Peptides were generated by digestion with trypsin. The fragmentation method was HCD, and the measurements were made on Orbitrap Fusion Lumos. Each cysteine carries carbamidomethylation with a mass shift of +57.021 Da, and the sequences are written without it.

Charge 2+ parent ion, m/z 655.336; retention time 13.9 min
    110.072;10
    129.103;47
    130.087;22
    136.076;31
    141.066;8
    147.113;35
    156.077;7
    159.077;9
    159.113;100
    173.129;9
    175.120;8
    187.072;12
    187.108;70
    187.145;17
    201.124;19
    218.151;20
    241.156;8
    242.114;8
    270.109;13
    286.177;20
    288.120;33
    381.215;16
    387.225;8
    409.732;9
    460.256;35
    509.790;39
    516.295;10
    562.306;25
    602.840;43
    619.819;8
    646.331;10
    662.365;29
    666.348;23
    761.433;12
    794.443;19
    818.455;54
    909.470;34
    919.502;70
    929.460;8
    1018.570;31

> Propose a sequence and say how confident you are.
ADTIDKGVEYAK
ID confidence: 0.99
Lower-ranked matches: none

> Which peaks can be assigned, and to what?
y1-H2O	129.103
y1	147.113
y8	909.470
b3	288.120
immonium Y	136.076
y10²⁺	562.306
y6	666.348
y1-NH3	130.087
y2	218.151
y2-NH3	201.124
y7	794.443
y3	381.215
b3-H2O	270.109
b2	187.072
precursor-H2O²⁺	646.331
a2	159.077
b9	929.460
y11²⁺	619.819